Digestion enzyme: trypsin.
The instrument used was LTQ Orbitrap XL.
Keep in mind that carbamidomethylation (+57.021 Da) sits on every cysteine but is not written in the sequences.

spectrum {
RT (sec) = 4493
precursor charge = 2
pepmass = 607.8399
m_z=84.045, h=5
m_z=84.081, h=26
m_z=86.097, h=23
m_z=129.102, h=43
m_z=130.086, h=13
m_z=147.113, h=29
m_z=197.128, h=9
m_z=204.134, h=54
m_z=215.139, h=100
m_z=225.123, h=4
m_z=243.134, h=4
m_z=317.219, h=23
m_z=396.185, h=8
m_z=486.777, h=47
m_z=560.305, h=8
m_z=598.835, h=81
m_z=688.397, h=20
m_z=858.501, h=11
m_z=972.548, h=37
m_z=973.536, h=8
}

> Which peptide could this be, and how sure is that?
1. EINGLKNELGK (near certain)

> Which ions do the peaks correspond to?
215.139 is a2; 598.835 is precursor-H2O^2; 204.134 is y2; 486.777 is y9^2; 129.102 is y1-H2O; 972.548 is y9; 147.113 is y1; 84.081 is imm K-NH3; 86.097 is imm L/I; 317.219 is y3; 688.397 is y6; 130.086 is y1-NH3; 858.501 is y8; 560.305 is y5; 396.185 is b4-H2O; 84.045 is imm E-H2O; 243.134 is b2; 225.123 is b2-H2O

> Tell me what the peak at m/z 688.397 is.
That's y6 at m/z 688.397, in other words the last 6 residues (KNELGK), charge 1+.

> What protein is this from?
Uncharacterized protein (PP_0641, Q88Q57), residues 57 to 67.

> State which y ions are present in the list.
y1, y2, y3, y5, y6, y8 and y9.